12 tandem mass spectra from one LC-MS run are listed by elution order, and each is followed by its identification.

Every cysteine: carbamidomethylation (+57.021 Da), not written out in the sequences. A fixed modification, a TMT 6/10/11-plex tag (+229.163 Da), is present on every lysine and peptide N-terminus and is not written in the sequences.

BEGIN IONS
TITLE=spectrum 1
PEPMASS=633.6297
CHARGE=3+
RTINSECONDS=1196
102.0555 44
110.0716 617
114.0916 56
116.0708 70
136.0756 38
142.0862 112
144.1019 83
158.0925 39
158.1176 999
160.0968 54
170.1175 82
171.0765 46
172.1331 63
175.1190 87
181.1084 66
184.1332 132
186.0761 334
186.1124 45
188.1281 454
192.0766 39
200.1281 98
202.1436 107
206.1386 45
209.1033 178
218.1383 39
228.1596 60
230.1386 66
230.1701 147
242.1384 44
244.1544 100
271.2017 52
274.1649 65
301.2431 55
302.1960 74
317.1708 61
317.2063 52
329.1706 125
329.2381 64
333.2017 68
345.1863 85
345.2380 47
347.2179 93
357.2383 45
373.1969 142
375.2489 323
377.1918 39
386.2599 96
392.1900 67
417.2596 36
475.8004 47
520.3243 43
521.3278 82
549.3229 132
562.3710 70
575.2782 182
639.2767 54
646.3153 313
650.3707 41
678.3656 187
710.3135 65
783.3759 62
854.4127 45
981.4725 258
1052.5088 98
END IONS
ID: VGYETSDAHATEM[Oxidation]SR
Confidence in the match: 99%
Intensity explained: 37%
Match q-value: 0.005
Organism: Mus musculus
Identified fragments: E immonium (102.06), H immonium (110.07), Y immonium (136.08), y(1)-NH3 (158.09), y(1) (175.12), tag ion (230.17), a(1) (301.24), b(1) (329.24), y(3)-CH4SO (345.19), b(2) (386.26), a(3) (521.33), b(3) (549.32), y(5)-CH4SO (575.28), y(5) (639.28), y(6)-CH4SO (646.32), a(4) (650.37), b(4) (678.37), y(6) (710.31), y(7)-CH4SO (783.38), y(8)-CH4SO (854.41), b(7) (981.47), b(8) (1052.51)

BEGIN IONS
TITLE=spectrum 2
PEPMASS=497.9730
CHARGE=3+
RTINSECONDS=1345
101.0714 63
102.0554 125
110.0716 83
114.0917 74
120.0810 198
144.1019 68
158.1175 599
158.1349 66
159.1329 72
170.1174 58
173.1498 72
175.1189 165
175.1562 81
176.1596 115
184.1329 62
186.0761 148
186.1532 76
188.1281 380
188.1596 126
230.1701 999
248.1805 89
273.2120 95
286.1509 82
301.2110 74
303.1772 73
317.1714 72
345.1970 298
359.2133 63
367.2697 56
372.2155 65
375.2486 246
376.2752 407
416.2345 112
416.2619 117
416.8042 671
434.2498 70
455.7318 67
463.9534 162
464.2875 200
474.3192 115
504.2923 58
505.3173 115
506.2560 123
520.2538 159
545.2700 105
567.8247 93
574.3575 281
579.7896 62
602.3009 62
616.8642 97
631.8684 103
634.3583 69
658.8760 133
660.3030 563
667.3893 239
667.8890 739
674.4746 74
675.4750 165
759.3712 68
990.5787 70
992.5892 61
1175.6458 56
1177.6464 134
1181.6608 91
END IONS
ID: DAEDVKK
Confidence in the match: 99%
Intensity explained: 35%
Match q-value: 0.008
Identified fragments: E immonium (102.06), tag ion (230.17), b(1) (345.20), y(2)^2+ (367.27), y(1) (376.28), b(2) (416.23), y(3)^2+ (416.80), y(4)^2+ (474.32), y(6)^2+ (574.36), b(4) (660.30), b(5) (759.37)

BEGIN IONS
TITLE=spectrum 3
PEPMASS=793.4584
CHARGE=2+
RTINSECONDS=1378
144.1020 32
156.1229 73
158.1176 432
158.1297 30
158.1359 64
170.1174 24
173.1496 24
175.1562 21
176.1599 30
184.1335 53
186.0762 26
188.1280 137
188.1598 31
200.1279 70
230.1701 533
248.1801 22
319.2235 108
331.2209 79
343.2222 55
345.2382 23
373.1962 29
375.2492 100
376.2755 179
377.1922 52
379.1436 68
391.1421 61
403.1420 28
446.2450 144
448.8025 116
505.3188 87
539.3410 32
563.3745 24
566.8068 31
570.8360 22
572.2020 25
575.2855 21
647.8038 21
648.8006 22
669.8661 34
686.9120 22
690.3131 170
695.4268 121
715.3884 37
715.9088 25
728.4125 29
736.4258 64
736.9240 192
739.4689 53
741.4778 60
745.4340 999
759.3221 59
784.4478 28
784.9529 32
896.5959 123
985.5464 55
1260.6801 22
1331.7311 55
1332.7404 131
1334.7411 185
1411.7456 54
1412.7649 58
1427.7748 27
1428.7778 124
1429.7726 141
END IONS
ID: TDEDKYK
Confidence in the match: 90%
Intensity explained: 23%
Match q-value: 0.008
Organism: Mus musculus
Identified fragments: tag ion (230.17), b(1) (331.22), y(1) (376.28), b(2) (446.25), y(2) (539.34), y(5)^2+ (570.84), b(3) (575.29), b(4) (690.31), prec-H2O^2+ (784.45), prec-H2O^2+ isotope (784.95), y(3) (896.60)

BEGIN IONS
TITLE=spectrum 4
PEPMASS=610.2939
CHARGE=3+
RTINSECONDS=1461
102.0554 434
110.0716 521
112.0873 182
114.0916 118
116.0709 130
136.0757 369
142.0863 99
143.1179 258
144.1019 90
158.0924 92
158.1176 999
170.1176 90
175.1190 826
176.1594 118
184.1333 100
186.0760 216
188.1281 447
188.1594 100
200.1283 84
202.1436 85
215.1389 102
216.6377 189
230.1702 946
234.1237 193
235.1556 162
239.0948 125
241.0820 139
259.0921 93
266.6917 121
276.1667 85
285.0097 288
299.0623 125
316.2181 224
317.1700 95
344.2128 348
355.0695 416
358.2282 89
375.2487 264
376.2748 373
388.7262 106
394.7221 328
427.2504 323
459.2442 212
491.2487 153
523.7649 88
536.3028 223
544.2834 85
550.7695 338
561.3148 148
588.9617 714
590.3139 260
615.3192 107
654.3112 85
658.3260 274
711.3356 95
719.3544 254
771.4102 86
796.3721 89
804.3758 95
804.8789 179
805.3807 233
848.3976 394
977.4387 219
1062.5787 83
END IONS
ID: NM[Oxidation]YEEEINETRR
Confidence in the match: 99%
Intensity explained: 49%
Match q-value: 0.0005
Organism: Mus musculus
Identified fragments: E immonium (102.06), R-NH3 immonium (112.09), Y immonium (136.08), y(1)-NH3 (158.09), y(1) (175.12), y(3)^2+ (216.64), tag ion (230.17), a(1) (316.22), b(1) (344.21), y(6)^2+ (394.72), b(2)-CH4SO (427.25), y(7)^2+ (459.24), b(2) (491.25), y(8)^2+ (523.76), y(4)-NH3 (544.28), y(4) (561.31), prec-CH4SO^3+ (588.96), b(3)-CH4SO (590.31), b(3) (654.31), y(5)-NH3 (658.33), b(4)-CH4SO (719.35), y(6)-NH3 (771.41), b(5)-CH4SO (848.40), b(6)-CH4SO (977.44)

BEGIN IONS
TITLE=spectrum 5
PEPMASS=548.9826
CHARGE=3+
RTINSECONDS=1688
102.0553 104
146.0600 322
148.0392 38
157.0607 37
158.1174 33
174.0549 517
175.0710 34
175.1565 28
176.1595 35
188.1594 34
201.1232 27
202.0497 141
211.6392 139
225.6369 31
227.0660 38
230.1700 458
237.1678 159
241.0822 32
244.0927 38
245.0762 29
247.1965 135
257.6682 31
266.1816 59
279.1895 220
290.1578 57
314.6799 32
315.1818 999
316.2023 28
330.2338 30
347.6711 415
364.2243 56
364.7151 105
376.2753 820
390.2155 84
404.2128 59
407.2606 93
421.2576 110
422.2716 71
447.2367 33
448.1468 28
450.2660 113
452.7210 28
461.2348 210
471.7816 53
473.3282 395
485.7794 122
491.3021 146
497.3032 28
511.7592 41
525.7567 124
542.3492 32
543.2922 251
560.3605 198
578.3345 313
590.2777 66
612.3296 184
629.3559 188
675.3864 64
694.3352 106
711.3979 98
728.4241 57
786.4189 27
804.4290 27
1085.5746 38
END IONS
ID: RAGDVLEDSPK
Confidence in the match: 99%
Intensity explained: 53%
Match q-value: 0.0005
Organism: Mus musculus
Identified fragments: E immonium (102.06), int. ED-H2O (227.07), tag ion (230.17), y(2)^2+ (237.17), int. AGD (244.09), int. ED (245.08), b(3)^2+ (257.67), b(4)^2+ (315.18), b(5)^2+ (364.72), y(1) (376.28), b(6)^2+ (421.26), y(2) (473.33), b(7)^2+ (485.78), b(3)-NH3 (497.30), y(3)-H2O (542.35), b(8)^2+ (543.29), y(3) (560.36), b(4)-NH3 (612.33), b(4) (629.36), y(4) (675.39), b(5)-NH3 (711.40), b(5) (728.42), y(5)-H2O (786.42), y(5) (804.43), b(8) (1085.57)

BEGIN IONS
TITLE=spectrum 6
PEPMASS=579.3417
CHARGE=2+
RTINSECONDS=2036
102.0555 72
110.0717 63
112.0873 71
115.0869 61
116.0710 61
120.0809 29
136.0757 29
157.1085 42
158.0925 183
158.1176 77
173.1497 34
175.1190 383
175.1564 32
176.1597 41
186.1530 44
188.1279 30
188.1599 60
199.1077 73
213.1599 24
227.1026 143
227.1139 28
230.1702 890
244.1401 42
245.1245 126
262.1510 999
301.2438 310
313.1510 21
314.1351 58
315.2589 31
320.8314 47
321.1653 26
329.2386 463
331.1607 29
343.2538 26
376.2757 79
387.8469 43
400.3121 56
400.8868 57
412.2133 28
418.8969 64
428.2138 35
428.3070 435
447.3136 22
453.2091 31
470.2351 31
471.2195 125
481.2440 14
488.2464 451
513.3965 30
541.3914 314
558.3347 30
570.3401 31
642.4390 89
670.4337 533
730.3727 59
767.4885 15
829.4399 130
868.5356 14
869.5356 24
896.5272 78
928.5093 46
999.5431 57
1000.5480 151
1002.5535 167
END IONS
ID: VVLEPESR
Confidence in the match: 99%
Intensity explained: 79%
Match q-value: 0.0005
Organism: Mus musculus
Identified fragments: E immonium (102.06), R-NH3 immonium (112.09), y(1)-H2O (157.11), y(1)-NH3 (158.09), y(1) (175.12), int. EP-CO (199.11), int. VL (213.16), int. EP (227.10), tag ion (230.17), y(2)-H2O (244.14), y(2)-NH3 (245.12), y(2) (262.15), a(1) (301.24), int. PES (314.14), b(1) (329.24), a(2) (400.31), b(2) (428.31), y(4)-H2O (470.24), y(4)-NH3 (471.22), y(4) (488.25), a(3) (513.40), b(3) (541.39), prec-H2O^2+ (570.34), a(4) (642.44), b(4) (670.43), y(6) (730.37), b(5) (767.49), y(7) (829.44), a(6) (868.54), b(6) (896.53)

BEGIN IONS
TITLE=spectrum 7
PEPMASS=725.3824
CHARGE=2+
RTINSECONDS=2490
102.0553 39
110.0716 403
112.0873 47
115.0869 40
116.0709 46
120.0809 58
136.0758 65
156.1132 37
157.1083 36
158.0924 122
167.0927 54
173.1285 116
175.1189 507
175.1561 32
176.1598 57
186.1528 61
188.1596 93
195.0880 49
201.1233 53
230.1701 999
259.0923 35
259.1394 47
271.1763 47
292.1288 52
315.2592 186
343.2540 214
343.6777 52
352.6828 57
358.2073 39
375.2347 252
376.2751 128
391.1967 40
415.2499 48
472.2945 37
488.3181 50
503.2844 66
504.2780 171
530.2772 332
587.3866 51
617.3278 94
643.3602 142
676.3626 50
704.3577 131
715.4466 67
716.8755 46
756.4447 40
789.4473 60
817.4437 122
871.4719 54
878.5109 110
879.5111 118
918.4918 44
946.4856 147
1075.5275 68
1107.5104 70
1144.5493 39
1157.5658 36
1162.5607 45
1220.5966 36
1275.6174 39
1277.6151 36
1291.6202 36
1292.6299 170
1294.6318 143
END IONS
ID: LCNSLEESIR
Confidence in the match: 99%
Intensity explained: 54%
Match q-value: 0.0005
Organism: Mus musculus
Identified fragments: E immonium (102.06), R-NH3 immonium (112.09), y(1)-H2O (157.11), y(1)-NH3 (158.09), y(1) (175.12), tag ion (230.17), y(2)-NH3 (271.18), a(1) (315.26), b(1) (343.25), y(3)-NH3 (358.21), y(3) (375.23), b(2) (503.28), y(4) (504.28), b(3) (617.33), a(4) (676.36), b(4) (704.36), prec-NH3^2+ (716.88), a(5) (789.45), b(5) (817.44), a(6) (918.49), b(6) (946.49), b(7) (1075.53), y(9) (1107.51), b(8)-H2O (1144.55), b(8) (1162.56)

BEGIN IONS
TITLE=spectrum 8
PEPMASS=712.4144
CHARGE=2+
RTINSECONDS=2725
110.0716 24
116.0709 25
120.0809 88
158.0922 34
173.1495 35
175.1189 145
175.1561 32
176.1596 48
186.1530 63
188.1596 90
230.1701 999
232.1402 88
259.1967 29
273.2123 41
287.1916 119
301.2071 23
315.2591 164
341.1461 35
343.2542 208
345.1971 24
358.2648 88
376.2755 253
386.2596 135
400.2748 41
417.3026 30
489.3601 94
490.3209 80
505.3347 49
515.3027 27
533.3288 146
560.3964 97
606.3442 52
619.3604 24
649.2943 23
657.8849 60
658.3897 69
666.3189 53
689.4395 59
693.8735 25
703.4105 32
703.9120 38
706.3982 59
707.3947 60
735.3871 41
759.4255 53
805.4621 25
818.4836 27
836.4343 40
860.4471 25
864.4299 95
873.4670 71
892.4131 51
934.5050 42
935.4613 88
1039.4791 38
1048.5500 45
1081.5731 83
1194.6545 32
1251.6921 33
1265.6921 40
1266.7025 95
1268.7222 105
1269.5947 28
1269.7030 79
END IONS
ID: LFSEVENK
Confidence in the match: 99%
Intensity explained: 44%
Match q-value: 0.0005
Organism: Mus musculus
Identified fragments: F immonium (120.08), tag ion (230.17), a(1) (315.26), b(1) (343.25), y(1)-H2O (358.26), y(1) (376.28), b(2) (490.32), y(3) (619.36), prec-H2O^2+ (703.41), prec-H2O^2+ isotope (703.91), b(4) (706.40), b(5) (805.46), b(6) (934.51), b(7) (1048.55), y(7) (1081.57)
Probable co-eluting peptide: GVFPENFTER (2+), giving y(1) (175.12), b(2) (386.26), b(3) (533.33), y(5) (666.32), b(5) (759.43), b(6) (873.47), y(7) (892.41), y(8) (1039.48)

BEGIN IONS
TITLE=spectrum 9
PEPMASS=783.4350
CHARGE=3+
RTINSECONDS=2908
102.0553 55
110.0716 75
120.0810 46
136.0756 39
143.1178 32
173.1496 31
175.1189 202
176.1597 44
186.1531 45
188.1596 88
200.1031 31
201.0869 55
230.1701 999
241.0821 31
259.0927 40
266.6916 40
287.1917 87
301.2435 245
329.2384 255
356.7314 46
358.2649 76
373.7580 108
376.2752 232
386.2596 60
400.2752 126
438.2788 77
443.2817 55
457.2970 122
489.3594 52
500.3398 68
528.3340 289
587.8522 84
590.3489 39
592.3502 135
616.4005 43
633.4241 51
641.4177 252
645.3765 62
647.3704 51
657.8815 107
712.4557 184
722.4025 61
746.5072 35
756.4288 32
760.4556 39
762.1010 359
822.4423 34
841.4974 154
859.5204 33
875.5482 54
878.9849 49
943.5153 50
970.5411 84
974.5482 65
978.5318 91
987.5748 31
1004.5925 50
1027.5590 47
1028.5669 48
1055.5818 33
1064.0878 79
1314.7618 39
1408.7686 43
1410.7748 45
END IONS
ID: VAGALAEEGM[Oxidation]GLEEITKR
Confidence in the match: 99%
Intensity explained: 67%
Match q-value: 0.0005
Organism: Mus musculus
Identified fragments: E immonium (102.06), y(1) (175.12), int. AGA (200.10), int. AE (201.09), tag ion (230.17), int. EE-H2O (241.08), int. EE (259.09), y(2)^2+ (266.69), a(1) (301.24), b(1) (329.24), y(4)^2+ (373.76), b(2) (400.28), y(5)^2+ (438.28), b(3) (457.30), a(4) (500.34), b(4) (528.33), y(8)^2+ (587.85), y(3)-NH3 (616.40), y(3) (633.42), b(5) (641.42), b(6) (712.46), y(4) (746.51), prec-CH4SO^3+ (762.10), b(7) (841.50), y(5) (875.55), b(8) (970.54), y(6)-NH3 (987.57), y(6) (1004.59), b(9) (1027.56), b(9) isotope (1028.57), y(10)-CH4SO (1314.76)
Probable co-eluting peptide: GVGFGLVDSEK (2+), giving y(1) (376.28), b(2) (386.26), b(3) (443.28), b(4) (590.35), y(3) (592.35), b(5) (647.37), b(6) (760.46), b(7) (859.52), b(8) (974.55)

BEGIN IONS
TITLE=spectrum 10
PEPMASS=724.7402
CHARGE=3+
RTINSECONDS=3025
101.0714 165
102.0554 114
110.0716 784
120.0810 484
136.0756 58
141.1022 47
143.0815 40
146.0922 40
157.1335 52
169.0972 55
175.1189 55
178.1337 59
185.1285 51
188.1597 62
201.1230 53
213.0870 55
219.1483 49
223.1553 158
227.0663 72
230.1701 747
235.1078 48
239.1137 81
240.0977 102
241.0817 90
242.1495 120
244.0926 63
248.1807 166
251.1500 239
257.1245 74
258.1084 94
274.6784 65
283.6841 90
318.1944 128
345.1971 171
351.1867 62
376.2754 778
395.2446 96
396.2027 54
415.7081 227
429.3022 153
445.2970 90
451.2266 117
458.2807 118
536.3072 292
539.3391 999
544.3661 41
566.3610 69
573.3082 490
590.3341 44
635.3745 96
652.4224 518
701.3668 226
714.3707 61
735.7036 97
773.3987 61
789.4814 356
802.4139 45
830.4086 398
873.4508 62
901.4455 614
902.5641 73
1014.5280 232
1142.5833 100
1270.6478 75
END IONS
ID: DIDQEALQQIHLYK
Confidence in the match: 99%
Intensity explained: 72%
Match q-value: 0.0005
Organism: Mus musculus
Identified fragments: Q immonium (101.07), E immonium (102.06), H immonium (110.07), Y immonium (136.08), int. AL-CO (157.13), int. AL (185.13), int. IH-CO (223.16), tag ion (230.17), int. QE-H2O (240.10), int. LQ (242.15), int. DQ (244.09), int. IH (251.15), int. QQ (257.12), int. QE (258.11), b(1) (345.20), y(1) (376.28), y(4)^2+ (395.24), b(2) (458.28), y(2) (539.34), b(3) (573.31), y(3) (652.42), b(4) (701.37), y(4) (789.48), a(5) (802.41), b(5) (830.41), a(6) (873.45), b(6) (901.45), y(5) (902.56), b(7) (1014.53), b(8) (1142.58), b(9) (1270.65)

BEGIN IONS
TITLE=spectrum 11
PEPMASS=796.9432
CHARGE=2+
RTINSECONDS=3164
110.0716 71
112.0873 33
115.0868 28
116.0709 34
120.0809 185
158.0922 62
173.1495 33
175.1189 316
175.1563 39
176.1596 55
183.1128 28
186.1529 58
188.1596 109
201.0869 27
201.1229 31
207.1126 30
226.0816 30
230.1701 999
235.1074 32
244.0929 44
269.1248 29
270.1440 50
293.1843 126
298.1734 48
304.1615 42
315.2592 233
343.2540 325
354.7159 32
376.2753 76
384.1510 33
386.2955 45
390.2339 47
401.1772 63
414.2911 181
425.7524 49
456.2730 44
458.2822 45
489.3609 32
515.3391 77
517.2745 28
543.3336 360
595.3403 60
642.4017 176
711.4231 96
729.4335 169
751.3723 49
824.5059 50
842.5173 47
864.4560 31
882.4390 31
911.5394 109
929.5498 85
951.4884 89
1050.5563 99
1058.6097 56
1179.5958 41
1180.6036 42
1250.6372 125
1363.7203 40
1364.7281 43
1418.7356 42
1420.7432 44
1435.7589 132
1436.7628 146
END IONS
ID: LAEVSISFVNER
Confidence in the match: 99%
Intensity explained: 74%
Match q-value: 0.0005
Organism: Mus musculus
Identified fragments: R-NH3 immonium (112.09), F immonium (120.08), y(1)-NH3 (158.09), y(1) (175.12), int. SI-H2O (183.11), int. AE (201.09), int. SI (201.12), int. SF-CO (207.11), int. NE-H2O (226.08), tag ion (230.17), int. SF (235.11), int. NE (244.09), y(2) (304.16), a(1) (315.26), b(1) (343.25), a(2) (386.30), y(3)-NH3 (401.18), b(2) (414.29), a(3) (515.34), y(4) (517.27), b(3) (543.33), b(4) (642.40), b(5)-H2O (711.42), b(5) (729.43), y(6) (751.37), b(6)-H2O (824.51), b(6) (842.52), y(7) (864.46), b(7)-H2O (911.54), b(7) (929.55), y(8) (951.49), y(9) (1050.56), b(8)-H2O (1058.61), y(10) (1179.60), y(10) isotope (1180.60), y(11) (1250.64)

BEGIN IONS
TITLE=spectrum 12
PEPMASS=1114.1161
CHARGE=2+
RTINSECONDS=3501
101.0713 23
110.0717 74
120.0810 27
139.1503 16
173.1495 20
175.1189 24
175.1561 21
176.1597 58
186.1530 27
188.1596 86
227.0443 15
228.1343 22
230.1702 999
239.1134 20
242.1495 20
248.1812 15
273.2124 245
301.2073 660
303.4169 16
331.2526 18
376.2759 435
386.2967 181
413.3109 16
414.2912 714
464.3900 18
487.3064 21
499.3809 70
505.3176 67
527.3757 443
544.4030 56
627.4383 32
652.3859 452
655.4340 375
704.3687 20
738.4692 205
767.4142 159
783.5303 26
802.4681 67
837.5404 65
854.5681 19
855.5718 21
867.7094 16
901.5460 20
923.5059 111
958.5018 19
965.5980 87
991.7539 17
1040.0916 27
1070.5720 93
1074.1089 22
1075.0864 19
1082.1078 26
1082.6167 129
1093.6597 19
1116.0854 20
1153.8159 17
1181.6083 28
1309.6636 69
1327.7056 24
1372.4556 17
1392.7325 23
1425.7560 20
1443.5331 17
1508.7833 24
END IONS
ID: ALLQM[Oxidation]VQQFGVDFEK
Confidence in the match: 99%
Intensity explained: 86%
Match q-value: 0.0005
Organism: Mus musculus
Identified fragments: Q immonium (101.07), F immonium (120.08), int. VQ (228.13), tag ion (230.17), int. LQ (242.15), a(1) (273.21), b(1) (301.21), y(1) (376.28), a(2) (386.30), b(2) (414.29), y(2)-H2O (487.31), a(3) (499.38), y(2) (505.32), b(3) (527.38), a(4) (627.44), y(3) (652.39), b(4) (655.43), b(5)-CH4SO (738.47), y(4) (767.41), b(5) (802.47), b(6)-CH4SO (837.54), b(6) (901.55), y(6) (923.51), b(7)-CH4SO (965.60), y(7) (1070.57), prec-CH4SO^2+ (1082.11), b(8)-CH4SO (1093.66), y(8)-NH3 (1181.61), y(9)-NH3 (1309.66), y(10) (1425.76)

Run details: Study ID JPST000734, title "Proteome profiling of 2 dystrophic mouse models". The biological source of the sample is Mus musculus. Sample details: strain: C57BL/6 background; material: tibialis anterior muscle; health: mixed: healthy and Duchenne muscular dystrophy models; multiplexed genotypes: wild type, mdx, mdx52 (3 mice each); fraction: IEF fraction 52. The digesting enzyme was trypsin. Fragmentation was carried out by HCD, with Q Exactive as the instrument.